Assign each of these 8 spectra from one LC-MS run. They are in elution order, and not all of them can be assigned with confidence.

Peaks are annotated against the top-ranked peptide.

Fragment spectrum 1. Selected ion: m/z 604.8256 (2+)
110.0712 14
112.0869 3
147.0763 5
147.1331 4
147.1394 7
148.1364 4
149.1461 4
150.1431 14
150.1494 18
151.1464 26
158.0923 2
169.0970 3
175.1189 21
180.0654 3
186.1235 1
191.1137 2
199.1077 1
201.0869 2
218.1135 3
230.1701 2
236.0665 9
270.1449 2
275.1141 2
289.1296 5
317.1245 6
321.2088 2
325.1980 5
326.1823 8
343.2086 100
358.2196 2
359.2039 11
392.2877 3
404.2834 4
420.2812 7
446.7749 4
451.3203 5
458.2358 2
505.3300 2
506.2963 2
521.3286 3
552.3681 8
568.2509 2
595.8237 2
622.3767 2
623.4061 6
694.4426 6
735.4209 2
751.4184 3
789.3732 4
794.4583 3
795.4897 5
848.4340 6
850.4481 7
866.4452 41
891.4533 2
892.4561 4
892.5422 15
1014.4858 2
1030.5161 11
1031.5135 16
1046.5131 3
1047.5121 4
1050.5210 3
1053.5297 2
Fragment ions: nothing assigned
Sequence: unknown
Measured neutral mass: 1207.637 Da

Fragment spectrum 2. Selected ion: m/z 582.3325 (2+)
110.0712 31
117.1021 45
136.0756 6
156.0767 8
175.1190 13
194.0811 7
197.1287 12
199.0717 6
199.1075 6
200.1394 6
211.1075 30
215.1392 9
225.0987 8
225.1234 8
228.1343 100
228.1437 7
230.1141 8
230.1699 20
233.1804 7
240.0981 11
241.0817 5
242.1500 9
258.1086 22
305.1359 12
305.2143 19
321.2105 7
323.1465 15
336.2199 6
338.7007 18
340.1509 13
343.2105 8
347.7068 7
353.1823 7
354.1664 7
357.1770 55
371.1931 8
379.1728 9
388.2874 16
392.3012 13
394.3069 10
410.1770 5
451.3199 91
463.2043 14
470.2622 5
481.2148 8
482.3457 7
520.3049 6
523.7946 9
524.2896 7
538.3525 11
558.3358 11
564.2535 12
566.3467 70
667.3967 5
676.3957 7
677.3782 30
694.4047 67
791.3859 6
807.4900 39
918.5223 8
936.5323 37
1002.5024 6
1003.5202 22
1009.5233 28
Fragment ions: {"y1 +K[TMTpro]": 451.3199, "y2 +D": 566.3467, "y3 +Q": 694.4047, "y4 +L": 807.4900, "y5 +E": 936.5323, "b2 +VQ": 228.1343, "b3 +E": 357.1770, "b4 +L": 470.2622, "y3-H2O": 676.3957, "y3-NH3": 677.3782, "y5-H2O": 918.5223, "y6-H2O++": 523.7946, "y6-NH3++": 524.2896, "b2-NH3": 211.1075, "b3-NH3": 340.1509, "a2": 200.1394, "internal QE-CO": 230.1141, "internal QE-H2O": 240.0981, "internal LQ": 242.1500, "internal QE": 258.1086, "internal QEL-H2O": 353.1823, "internal QEL": 371.1931, "whole tag": 305.2143}
Sequence: VQELQDK[TMTpro]
ID confidence: secure, 99%
Formula: C44[13C]7H87N11[15N]2O17
Intensity explained: 58%
From protein: Apolipoprotein A-I (APOA1, P15497)
Position in protein: 157-163
Measured neutral mass: 1162.650 Da

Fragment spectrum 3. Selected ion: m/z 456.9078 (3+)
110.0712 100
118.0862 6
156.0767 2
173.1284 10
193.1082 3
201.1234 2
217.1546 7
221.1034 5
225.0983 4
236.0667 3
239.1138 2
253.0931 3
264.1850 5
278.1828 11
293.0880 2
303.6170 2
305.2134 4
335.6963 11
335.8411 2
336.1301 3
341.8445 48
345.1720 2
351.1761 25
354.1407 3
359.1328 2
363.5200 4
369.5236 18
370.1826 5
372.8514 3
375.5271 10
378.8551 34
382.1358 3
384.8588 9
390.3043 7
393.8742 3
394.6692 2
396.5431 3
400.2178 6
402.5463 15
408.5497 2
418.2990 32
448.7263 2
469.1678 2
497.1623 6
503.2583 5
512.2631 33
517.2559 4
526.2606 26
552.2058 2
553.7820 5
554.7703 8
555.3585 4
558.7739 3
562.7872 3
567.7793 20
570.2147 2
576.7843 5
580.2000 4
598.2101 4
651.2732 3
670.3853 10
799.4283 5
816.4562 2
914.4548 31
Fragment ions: {"y1 +V": 118.0862, "y2 +V": 217.1546, "b1 +[TMTpro]-L": 418.2990, "b2 +H": 555.3585, "b2++": 278.1828, "b3 +D": 670.3853, "b3++": 335.6963, "b4 +E": 799.4283, "b4++": 400.2178, "b5 +D": 914.4548, "b6++ +H": 526.2606, "b7++ +T": 576.7843, "b5-H2O++": 448.7263, "b6-H2O++": 517.2559, "b7-H2O++": 567.7793, "a1": 390.3043, "internal TV-CO": 173.1284, "internal TV": 201.1234, "internal HT-H2O": 221.1034, "internal HD-CO": 225.0983, "internal HT": 239.1138, "internal HD": 253.0931, "internal DHT-H2O": 336.1301, "internal DHT": 354.1407, "internal HDE": 382.1358, "internal HDED": 497.1623, "Imm-H": 110.0712, "whole tag": 305.2134}
Sequence: [TMTpro]-LHDEDHTVV
ID confidence: secure, 99%
Formula: C53[13C]7H94N14[15N]2O20
Intensity explained: 54%
From protein: Propionyl-CoA carboxylase alpha chain, mitochondrial (Pcca, Q91ZA3)
Position in protein: 561-569
Measured neutral mass: 1367.702 Da

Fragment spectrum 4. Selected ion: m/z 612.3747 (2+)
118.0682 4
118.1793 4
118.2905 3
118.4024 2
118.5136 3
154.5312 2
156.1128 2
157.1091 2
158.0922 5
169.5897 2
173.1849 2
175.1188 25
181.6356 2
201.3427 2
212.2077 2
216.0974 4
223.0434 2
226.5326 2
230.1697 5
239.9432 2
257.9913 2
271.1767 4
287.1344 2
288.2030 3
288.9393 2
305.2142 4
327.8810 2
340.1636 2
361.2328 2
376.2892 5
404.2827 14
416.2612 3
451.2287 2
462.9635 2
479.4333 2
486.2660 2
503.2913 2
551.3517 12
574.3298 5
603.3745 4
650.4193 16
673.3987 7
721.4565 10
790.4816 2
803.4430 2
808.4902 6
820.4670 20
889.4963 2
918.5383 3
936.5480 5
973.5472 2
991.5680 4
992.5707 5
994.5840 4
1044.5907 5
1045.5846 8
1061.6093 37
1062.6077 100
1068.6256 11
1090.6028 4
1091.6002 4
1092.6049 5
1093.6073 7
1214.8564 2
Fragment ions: {"y1 +R": 175.1188, "y2 +L": 288.2030, "y3 +Q": 416.2612, "y4 +S": 503.2913, "y5 +A": 574.3298, "y6 +V": 673.3987, "y7 +F": 820.4670, "b1 +[TMTpro]-V": 404.2827, "b2 +F": 551.3517, "b3 +V": 650.4193, "b4 +A": 721.4565, "b5 +S": 808.4902, "b6 +Q": 936.5480, "y1-H2O": 157.1091, "y1-NH3": 158.0922, "y2-NH3": 271.1767, "y4-NH3": 486.2660, "y7-NH3": 803.4430, "b5-H2O": 790.4816, "b6-H2O": 918.5383, "a1": 376.2892, "precursor-H2O++": 603.3745, "internal ASQ": 287.1344, "whole tag": 305.2142}
Sequence: [TMTpro]-VFVASQLR
ID confidence: secure, 99%
Formula: C50[13C]7H95N13[15N]2O14
Intensity explained: 38%
From protein: Propionyl-CoA carboxylase alpha chain, mitochondrial (Pcca, Q91ZA3)
Position in protein: 528-535
Measured neutral mass: 1222.735 Da

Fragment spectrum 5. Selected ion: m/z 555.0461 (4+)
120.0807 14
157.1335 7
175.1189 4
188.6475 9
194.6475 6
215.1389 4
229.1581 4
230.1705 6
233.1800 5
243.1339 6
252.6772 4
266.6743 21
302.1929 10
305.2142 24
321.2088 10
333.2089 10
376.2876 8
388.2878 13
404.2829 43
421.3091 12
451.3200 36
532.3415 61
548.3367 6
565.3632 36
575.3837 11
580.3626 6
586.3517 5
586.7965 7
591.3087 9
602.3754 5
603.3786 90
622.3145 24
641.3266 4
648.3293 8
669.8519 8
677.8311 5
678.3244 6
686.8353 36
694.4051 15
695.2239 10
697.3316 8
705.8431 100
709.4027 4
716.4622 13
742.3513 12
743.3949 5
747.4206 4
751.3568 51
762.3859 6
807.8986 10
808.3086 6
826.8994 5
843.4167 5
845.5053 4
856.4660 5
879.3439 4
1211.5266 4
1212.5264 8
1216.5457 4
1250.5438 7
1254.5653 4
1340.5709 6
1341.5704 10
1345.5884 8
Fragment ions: nothing assigned
Sequence: unassigned
Measured neutral mass: 2216.155 Da

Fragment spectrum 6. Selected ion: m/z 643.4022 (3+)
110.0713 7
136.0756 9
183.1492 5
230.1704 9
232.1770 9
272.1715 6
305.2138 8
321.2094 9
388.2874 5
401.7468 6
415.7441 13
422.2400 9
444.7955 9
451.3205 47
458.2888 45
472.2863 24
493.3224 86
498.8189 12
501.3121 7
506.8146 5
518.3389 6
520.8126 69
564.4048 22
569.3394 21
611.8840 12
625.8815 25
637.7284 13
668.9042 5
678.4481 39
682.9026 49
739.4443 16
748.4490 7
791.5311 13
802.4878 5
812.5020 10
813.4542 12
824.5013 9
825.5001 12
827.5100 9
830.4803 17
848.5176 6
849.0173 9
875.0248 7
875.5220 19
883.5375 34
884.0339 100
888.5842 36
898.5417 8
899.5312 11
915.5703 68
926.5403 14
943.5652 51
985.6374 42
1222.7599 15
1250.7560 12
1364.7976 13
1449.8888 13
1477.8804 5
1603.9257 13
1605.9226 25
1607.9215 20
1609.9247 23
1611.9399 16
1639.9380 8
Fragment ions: {"y1 +K[TMTpro]": 451.3205, "y2 +L": 564.4048, "y3 +N": 678.4481, "y4 +L": 791.5311, "y5 +P": 888.5842, "y5++": 444.7955, "y6 +P": 985.6374, "y6++": 493.3224, "b2 +[TMTpro]-GR": 518.3389, "b6": 830.4803, "b6++": 415.7441, "b7 +L": 943.5652, "b7++": 472.2863, "b8++ +P": 520.8126, "b9++ +P": 569.3394, "b10 +L": 1250.7560, "b10++": 625.8815, "b11 +N": 1364.7976, "b11++": 682.9026, "b12 +L": 1477.8804, "b12++": 739.4443, "b2-NH3": 501.3121, "b6-NH3": 813.4542, "b7-NH3": 926.5403, "a6": 802.4878, "a7": 915.5703, "a10": 1222.7599, "a12": 1449.8888, "precursor-NH3+++": 637.7284, "internal PPLN": 422.2400, "whole tag": 305.2138}
Sequence: [TMTpro]-GRPGASLPPLNLK[TMTpro]
ID confidence: secure, 99%
Formula: C75[13C]14H152N20[15N]4O22
Intensity explained: 61%
Measured neutral mass: 1927.185 Da

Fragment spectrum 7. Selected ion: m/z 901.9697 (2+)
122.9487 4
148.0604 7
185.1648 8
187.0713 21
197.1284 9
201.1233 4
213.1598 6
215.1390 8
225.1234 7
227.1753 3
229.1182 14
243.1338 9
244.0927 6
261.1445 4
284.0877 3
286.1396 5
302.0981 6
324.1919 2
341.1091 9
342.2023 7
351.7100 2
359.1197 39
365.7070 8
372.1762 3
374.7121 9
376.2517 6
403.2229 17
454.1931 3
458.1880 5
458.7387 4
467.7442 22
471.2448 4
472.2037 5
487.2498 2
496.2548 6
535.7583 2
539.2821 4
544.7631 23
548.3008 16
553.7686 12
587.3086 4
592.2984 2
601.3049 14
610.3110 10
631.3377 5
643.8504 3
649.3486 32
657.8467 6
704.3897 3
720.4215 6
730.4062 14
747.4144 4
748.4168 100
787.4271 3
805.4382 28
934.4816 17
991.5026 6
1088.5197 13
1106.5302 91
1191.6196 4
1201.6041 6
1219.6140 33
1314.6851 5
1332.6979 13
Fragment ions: nothing assigned
Sequence: unknown
Measured neutral mass: 1801.925 Da

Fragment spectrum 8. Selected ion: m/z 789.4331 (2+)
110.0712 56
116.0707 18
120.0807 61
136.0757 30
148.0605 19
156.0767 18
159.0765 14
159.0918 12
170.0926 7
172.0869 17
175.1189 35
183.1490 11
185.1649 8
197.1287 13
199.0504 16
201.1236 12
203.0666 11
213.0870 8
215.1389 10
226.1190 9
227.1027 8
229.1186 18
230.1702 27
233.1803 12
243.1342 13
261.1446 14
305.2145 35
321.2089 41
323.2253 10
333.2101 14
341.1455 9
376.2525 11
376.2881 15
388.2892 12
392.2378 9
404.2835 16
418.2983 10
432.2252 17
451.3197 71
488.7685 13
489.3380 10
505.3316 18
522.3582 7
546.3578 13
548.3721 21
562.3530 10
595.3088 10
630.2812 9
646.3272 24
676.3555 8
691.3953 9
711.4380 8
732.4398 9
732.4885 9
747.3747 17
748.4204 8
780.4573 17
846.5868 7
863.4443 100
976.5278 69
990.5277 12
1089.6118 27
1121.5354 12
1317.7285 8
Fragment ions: {"y1 +E": 148.0605, "y2 +L": 261.1446, "b2 +[TMTpro]-TV": 505.3316, "b3 +G": 562.3530, "b4 +E": 691.3953, "b5 +G": 748.4204, "b6 +D": 863.4443, "b7 +L": 976.5278, "b8 +L": 1089.6118, "b10 +VE": 1317.7285, "y2-H2O": 243.1342, "whole tag": 305.2145}
Sequence: [TMTpro]-TVGEGDLLVELE
ID confidence: secure, 98%
Formula: C63[13C]7H117N13[15N]2O25
Intensity explained: 27%
From protein: Propionyl-CoA carboxylase alpha chain, mitochondrial (Pcca, Q91ZA3)
Position in protein: 713-724
Measured neutral mass: 1576.852 Da

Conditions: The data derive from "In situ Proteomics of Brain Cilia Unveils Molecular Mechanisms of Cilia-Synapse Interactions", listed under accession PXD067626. Taxon: Mus musculus. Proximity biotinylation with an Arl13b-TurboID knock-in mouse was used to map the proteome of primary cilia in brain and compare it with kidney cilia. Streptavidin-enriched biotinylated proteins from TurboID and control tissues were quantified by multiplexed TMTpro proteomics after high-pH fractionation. Cleavage enzyme: trypsin. Fragmentation type: HCD.